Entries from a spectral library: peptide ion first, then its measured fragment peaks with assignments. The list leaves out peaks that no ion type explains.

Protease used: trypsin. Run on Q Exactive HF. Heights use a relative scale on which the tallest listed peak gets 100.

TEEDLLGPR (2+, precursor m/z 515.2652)
[143.117, 10] = internal LG-CO
[171.112, 2] = internal LG
[175.118, 27] = y1
[203.102, 73] = a2
[231.096, 44] = b2
[312.167, 4] = y3-NH3
[329.192, 45] = y3
[442.275, 27] = y4
[555.360, 30] = y5
[670.385, 28] = y6
[781.418, 5] = y7-H2O
[799.428, 100] = y7
[928.469, 6] = y8
ID confidence: near certain